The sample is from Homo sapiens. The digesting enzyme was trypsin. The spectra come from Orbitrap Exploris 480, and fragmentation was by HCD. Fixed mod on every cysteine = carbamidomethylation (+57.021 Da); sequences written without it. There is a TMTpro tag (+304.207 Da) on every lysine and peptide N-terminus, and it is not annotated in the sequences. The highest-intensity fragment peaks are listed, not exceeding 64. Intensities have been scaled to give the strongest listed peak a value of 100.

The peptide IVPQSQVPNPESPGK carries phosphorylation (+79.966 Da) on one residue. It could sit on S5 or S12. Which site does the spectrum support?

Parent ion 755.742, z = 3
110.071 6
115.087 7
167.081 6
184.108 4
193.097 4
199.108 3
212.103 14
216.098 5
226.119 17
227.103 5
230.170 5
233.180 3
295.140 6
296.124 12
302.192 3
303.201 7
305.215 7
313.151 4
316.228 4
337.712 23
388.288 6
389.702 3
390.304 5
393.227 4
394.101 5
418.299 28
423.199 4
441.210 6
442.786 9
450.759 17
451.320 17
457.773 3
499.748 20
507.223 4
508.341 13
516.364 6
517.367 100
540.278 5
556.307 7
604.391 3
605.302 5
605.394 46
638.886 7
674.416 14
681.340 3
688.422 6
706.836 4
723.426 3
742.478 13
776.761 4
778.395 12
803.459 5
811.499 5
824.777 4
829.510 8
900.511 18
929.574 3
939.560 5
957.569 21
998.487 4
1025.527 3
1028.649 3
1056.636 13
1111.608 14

The modification must be on S12, not on S5, to fit y6 2+ at 499.748, b6 at 957.569 and b7 at 1056.636. Modification site S12, peptide IVPQSQVPNPES(+79.97)PGK.

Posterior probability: 99%
Interpreted peaks: 184.108 int. PN-CO; 199.108 int. PE-CO; 212.103 int. PN; 216.098 int. QS; 226.119 int. PQ; 227.103 int. PE; 295.140 int. PQS-H2O; 303.201 y3 2+; 305.215 whole tag; 313.151 int. PQS; 337.712 y4-H3PO4 2+; 390.304 a1; 394.101 int. PES(+79.97); 418.299 b1; 441.210 int. PQSQ; 450.759 y6-H3PO4 2+; 451.320 y1; 499.748 y6 2+; 508.341 y2; 517.367 b2; 540.278 int. PQSQV; 556.307 y8-H3PO4 2+; 605.394 y3; 674.416 y4-H3PO4; 742.478 b4; 803.459 y5-H3PO4; 811.499 b5-H2O; 829.510 b5; 900.511 y6-H3PO4; 929.574 a6; 939.560 b6-H2O; 957.569 b6; 998.487 y6; 1028.649 a7; 1056.636 b7; 1111.608 y8-H3PO4